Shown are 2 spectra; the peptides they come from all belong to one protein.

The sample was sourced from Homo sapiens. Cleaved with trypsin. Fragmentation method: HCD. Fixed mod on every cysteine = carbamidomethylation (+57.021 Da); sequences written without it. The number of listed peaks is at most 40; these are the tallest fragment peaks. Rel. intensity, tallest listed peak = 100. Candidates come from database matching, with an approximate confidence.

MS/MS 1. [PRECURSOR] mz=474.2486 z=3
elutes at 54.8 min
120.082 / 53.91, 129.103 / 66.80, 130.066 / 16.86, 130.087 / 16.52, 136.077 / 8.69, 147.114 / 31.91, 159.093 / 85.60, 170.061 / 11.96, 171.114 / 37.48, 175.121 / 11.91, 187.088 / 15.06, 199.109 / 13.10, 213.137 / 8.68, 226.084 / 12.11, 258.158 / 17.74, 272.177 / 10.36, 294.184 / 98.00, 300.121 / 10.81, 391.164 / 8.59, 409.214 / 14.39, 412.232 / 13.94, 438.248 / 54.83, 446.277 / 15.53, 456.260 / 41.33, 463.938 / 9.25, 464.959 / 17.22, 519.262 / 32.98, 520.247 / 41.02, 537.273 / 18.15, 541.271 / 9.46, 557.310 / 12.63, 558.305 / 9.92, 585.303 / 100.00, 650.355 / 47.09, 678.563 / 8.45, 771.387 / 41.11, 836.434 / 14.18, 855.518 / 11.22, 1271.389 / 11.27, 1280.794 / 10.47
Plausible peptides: {"RTPTEWIQDFK": 0.99}
Peak labels: 147.114 y1, 294.184 y2, 409.214 y3, 537.273 y4, 650.355 y5, 836.434 y6, 258.158 b2, 456.260 b4, 585.303 b5, 771.387 b6, 129.103 y1-H2O, 130.087 y1-NH3, 519.262 y4-H2O, 520.247 y4-NH3, 438.248 b4-H2O, 557.310 a5, 171.114 int(TP-CO), 199.109 int(TP), 391.164 int(QDF), 120.082 immonium F, 159.093 immonium W

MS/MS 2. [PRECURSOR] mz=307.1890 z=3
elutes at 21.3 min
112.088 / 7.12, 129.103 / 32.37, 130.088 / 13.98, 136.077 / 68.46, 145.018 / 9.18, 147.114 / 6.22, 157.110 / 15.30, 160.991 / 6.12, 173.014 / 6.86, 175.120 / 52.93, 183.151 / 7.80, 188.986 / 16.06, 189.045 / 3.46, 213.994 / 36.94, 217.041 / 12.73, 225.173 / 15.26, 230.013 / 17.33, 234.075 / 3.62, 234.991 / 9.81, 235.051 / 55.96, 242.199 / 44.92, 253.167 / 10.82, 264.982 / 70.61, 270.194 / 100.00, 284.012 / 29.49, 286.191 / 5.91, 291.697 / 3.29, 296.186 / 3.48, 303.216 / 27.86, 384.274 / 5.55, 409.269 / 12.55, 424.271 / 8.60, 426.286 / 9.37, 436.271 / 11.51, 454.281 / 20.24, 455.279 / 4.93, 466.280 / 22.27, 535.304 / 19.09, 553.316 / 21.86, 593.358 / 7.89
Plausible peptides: {"RLPSYKR": 0.99}
Peak labels: 175.120 y1, 303.216 y2, 466.280 y3, 553.316 y4, 270.194 b2, 454.281 b4, 157.110 y1-H2O, 286.191 y2-NH3, 535.304 y4-H2O, 253.167 b2-NH3, 436.271 b4-H2O, 242.199 a2, 426.286 a4, 112.088 immonium R-NH3, 136.077 immonium Y

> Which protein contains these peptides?
Acyl-coenzyme A thioesterase THEM4 (THEM4, Q5T1C6).

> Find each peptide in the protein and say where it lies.
RLPSYKR (75-81), RTPTEWIQDFK (81-91).

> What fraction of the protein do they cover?
The protein has 240 residues and they cover 17 of them (7%).